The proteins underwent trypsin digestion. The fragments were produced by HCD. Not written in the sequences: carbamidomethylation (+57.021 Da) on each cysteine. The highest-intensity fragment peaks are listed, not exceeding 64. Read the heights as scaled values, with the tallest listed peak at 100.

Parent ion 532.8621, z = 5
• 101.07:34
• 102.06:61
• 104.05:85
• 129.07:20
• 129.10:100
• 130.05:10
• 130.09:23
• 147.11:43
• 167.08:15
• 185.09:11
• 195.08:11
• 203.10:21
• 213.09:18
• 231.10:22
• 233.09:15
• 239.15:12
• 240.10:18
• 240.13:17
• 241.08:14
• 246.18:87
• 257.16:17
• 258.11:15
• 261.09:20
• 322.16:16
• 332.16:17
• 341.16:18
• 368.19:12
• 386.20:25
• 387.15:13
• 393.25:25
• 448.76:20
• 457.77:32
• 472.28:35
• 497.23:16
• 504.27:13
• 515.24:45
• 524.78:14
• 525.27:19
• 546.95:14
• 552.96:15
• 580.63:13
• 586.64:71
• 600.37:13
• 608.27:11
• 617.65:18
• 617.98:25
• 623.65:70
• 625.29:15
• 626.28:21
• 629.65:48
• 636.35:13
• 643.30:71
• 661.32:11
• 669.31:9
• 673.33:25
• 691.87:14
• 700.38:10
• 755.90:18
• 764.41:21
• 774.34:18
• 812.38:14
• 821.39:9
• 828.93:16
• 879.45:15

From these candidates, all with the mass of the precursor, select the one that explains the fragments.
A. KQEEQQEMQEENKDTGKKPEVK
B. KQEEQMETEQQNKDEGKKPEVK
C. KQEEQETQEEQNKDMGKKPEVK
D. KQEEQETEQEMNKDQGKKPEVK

B

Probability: 99%
Annotation: y1 (147.11), y2 (246.18), y4 (472.28), y5 (600.37), y7++ (393.25), y8++ (457.77), y11++ (636.35), y12++ (700.38), y13++ (764.41), y14++ (828.93), y14+++ (552.96), y15++ (879.45), y15+++ (586.64), y16+++ (629.65), y17+++ (673.33), b2 (257.16), b3 (386.20), b4 (515.24), b5 (643.30), b5++ (322.16), b6 (774.34), y1-H2O (129.10), y1-NH3 (130.09), y8-H2O++ (448.76), y12-NH3++ (691.87), y13-NH3++ (755.90), b2-H2O (239.15), b2-NH3 (240.13), b3-H2O (368.19), b3-NH3++ (185.09), b4-H2O (497.23), b5-H2O (625.29), b5-NH3 (626.28), internal ET-CO (203.10), internal ET-H2O (213.09), internal ET (231.10), internal ME-CO (233.09), internal QE-H2O (240.10), internal QE (258.11), internal ME (261.09), internal QEE (387.15), immonium Q (101.07), immonium E (102.06), immonium M (104.05)